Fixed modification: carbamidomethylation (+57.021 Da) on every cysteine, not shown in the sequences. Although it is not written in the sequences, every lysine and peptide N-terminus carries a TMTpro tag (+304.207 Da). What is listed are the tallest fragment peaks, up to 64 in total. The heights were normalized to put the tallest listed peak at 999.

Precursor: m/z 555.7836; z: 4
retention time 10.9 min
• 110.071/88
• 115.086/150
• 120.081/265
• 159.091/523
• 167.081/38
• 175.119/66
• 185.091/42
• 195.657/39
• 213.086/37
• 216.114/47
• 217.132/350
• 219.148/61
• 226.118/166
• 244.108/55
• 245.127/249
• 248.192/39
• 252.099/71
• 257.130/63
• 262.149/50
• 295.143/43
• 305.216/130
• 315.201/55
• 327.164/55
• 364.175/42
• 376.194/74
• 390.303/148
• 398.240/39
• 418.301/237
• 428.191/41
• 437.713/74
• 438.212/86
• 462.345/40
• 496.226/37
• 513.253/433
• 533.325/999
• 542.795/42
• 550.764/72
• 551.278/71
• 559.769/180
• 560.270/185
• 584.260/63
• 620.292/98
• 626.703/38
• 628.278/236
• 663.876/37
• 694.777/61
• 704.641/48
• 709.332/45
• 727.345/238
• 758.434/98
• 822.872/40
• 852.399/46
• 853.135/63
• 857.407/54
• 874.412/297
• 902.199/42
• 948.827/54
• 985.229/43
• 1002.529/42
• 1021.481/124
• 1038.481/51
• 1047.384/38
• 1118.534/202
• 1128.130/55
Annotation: b2 (533.325) | W immonium (159.091) | y4 (513.253) | y7 (874.412) | F immonium (120.081) | y2-NH3 (245.127) | y6 (727.345) | b1 (418.301) | y5 (628.278) | y9 (1118.534) | y9^2 M+1 (560.270) | y9^2 (559.769) | int PQ (226.118) | a1 (390.303) | cleaved tag (305.216) | y8 (1021.481) | b4 (758.434) | H immonium (110.071) | y3 (376.194) | y7^2 (437.713) | y9-H2O^2 (550.764) | parent-H2O^4 (551.278) | y1 (175.119) | y4^2 (257.130) | int GW (244.108) | int PQT (327.164) | y2 (262.149) | int GW-CO (216.114) | y6-H2O (709.332) | int FF (295.143) | y6^2 (364.175) | int DP-CO (185.091) | y4-NH3 (496.226) | int DP (213.086)
First choice: IDPQTGWPFFVDHNSR
Est. probability: 99%
Elemental formula: C96[13C]7H147N25[15N]2O28; Calculated mass: 2219.1084 Da; Backbone bonds with an ion: 12 of 15; Protein match: BAG family molecular chaperone regulator 3 (BAG3, O95817); Location: 30-45; Organism: Homo sapiens

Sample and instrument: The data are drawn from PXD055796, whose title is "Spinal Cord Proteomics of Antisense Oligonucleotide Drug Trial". Source species: Homo sapiens. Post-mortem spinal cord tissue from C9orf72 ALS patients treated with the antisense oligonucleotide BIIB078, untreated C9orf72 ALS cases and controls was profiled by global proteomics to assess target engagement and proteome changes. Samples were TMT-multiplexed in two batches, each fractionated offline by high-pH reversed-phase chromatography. The sample: run type: fraction series; material: spinal cord tissue; extract: high-pH reversed-phase peptide fraction; fraction: 06. Proteolysis: trypsin. Instrument: Orbitrap Astral, HCD.